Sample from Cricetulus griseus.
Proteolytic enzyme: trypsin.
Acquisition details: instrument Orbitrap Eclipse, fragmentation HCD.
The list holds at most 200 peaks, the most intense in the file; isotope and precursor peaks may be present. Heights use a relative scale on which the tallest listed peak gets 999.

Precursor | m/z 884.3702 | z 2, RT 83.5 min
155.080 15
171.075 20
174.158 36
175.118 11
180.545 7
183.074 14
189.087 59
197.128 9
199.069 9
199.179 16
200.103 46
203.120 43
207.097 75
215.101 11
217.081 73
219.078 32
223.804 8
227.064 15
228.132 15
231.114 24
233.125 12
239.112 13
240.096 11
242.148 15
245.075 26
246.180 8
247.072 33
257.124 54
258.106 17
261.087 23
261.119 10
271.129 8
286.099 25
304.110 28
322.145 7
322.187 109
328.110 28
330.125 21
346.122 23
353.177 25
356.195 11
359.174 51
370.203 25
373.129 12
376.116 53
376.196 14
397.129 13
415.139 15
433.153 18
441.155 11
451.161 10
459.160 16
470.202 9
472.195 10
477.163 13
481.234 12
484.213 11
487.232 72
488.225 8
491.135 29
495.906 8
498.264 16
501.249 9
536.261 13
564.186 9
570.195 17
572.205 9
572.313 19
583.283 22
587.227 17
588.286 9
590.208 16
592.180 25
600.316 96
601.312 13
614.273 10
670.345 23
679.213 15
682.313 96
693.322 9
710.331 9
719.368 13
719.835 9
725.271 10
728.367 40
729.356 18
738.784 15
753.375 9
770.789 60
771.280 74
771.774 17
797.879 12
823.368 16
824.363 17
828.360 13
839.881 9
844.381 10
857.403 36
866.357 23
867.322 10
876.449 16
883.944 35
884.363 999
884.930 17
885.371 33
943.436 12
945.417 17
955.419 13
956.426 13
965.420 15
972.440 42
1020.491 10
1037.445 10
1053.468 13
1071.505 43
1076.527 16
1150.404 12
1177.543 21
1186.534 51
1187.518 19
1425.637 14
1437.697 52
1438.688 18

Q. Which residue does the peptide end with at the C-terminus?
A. That is serine (S).

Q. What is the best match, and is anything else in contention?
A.
  MVQQLQEDVDMEDTS [firm]

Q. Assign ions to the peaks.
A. 207.097 y2 +TS, 451.161 y4 +ED, 231.114 b2 +MV, 359.174 b3 +Q, 487.232 b4 +Q, 600.316 b5 +L, 728.367 b6 +Q, 857.403 b7 +E, 972.440 b8 +D, 1071.505 b9 +V, 1186.534 b10 +D, 189.087 y2-H2O, 304.110 y3-H2O, 433.153 y4-H2O, 564.186 y5-H2O, 679.213 y6-H2O, 1150.404 y10-H2O, 470.202 b4-NH3, 583.283 b5-NH3, 955.419 b8-NH3, 203.120 a2, 328.110 int(EDT-H2O), 330.125 int(DVD), 346.122 int(EDT), 376.116 int(DME), 477.163 int(MEDT), 498.264 int(QQLQ), 956.426 b8-NH3+i

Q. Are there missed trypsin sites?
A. None.

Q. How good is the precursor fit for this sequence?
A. The error is -4.5 ppm, given a calculated m/z of 884.3742.

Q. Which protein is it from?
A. Probable ribosome biogenesis protein RLP24 (Rsl24d1, G3GRJ5), residues 149 to 163.